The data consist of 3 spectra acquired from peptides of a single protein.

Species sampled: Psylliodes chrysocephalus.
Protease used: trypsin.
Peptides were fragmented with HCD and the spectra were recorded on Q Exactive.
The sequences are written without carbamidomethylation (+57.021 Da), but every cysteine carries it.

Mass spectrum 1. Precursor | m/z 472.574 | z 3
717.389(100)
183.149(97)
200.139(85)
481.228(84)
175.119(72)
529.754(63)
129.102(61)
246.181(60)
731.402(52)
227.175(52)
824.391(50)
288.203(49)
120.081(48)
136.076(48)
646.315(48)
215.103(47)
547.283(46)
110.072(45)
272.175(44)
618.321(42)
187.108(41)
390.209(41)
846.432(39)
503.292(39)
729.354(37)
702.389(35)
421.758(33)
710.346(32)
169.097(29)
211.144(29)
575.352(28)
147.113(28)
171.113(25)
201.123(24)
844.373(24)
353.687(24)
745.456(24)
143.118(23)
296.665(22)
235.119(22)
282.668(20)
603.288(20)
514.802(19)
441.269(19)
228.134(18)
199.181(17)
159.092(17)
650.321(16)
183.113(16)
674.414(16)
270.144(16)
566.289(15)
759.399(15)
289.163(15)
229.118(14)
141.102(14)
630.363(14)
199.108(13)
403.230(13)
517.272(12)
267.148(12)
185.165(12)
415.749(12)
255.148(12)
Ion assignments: 175.119 [y1 +R]; 403.230 [y3 +LD]; 547.283 [y5 +GS]; 710.346 [y6 +Y]; 824.391 [y7 +N]; 481.228 [y8 2+ +H]; 529.754 [y9 2+ +P]; 603.288 [y10 2+ +F]; 211.144 [b2 +PI]; 296.665 [b5 2+ +FPH]; 353.687 [b6 2+ +N]; 183.149 [a2]; 110.072 [imm. H]; 120.081 [imm. F]; 136.076 [imm. Y]
Ranked matches:
#1 PIFPHNYGSLDR 0.99

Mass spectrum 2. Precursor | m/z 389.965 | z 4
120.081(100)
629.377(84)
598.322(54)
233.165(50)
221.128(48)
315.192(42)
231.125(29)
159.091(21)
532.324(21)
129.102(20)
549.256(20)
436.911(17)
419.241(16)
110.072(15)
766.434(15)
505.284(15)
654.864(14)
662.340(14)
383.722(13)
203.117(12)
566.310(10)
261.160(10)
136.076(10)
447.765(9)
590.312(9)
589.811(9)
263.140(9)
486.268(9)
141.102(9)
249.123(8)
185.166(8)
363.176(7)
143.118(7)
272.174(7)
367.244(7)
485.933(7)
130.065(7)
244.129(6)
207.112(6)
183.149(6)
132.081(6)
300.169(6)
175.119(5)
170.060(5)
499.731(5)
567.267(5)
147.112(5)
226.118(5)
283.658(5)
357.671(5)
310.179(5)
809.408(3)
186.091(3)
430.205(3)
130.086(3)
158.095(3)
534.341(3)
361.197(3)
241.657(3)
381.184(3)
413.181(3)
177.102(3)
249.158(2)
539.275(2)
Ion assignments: 263.140 [y2 +PF]; 419.241 [y3 +R]; 532.324 [y4 +I]; 629.377 [y5 +P]; 315.192 [y5 2+]; 766.434 [y6 +H]; 383.722 [y6 2+]; 447.765 [y7 2+ +K]; 505.284 [y8 2+ +D]; 598.322 [y9 2+ +W]; 654.864 [y10 2+ +L]; 436.911 [y10 3+]; 485.933 [y11 3+ +F]; 249.123 [b2 +TF]; 589.811 [y9-NH3 2+]; 221.128 [a2]; 233.165 [internal-FL-CO]; 244.129 [internal-DK]; 261.160 [internal-FL]; 272.174 [internal-LW-CO]; 300.169 [internal-LW]; 367.244 [internal-PIR]; 430.205 [internal-WDK]; 567.267 [internal-WDKH]; 110.072 [imm. H]; 120.081 [imm. F]; 159.091 [imm. W]; 486.268 [y11 3+ 13C]; 590.312 [y9-NH3 2+ 13C]
Ranked matches:
#1 TFLWDKHPIRPF 0.99

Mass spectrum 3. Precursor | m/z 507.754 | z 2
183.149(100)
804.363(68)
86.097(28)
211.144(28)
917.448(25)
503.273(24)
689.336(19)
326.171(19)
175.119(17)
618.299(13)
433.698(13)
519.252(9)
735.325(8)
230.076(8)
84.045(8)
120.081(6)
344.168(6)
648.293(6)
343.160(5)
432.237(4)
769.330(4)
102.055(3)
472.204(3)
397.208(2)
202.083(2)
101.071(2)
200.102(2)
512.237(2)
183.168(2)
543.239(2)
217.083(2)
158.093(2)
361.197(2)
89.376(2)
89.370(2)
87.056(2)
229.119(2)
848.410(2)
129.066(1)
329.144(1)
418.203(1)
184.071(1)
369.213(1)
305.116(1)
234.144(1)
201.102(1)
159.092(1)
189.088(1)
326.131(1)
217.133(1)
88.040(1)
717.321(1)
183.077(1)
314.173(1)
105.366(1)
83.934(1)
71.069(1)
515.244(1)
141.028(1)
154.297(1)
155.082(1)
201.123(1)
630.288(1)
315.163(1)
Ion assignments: 175.119 [y1 +R]; 361.197 [y2 +W]; 432.237 [y3 +A]; 503.273 [y4 +A]; 618.299 [y5 +D]; 689.336 [y6 +A]; 804.363 [y7 +D]; 917.448 [y8 +L]; 211.144 [b2 +PL]; 326.171 [b3 +D]; 397.208 [b4 +A]; 512.237 [b5 +D]; 158.093 [y1-NH3]; 344.168 [y2-NH3]; 183.149 [a2]; 369.213 [a4]; 201.123 [internal-LD-CO]; 229.119 [internal-LD]; 329.144 [internal-ADAA]; 86.097 [imm. L/I]; 88.040 [imm. D]; 159.092 [imm. W]
Ranked matches:
#1 PLDADAAWR 0.99

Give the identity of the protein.
Myofilin (PSYICH_LOCUS15409, A0A9P0D7X3).

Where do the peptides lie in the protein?
PIFPHNYGSLDR (99-110), PLDADAAWR (122-130), TFLWDKHPIRPF (298-309).

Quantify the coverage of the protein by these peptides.
33 of 313 residues (11%).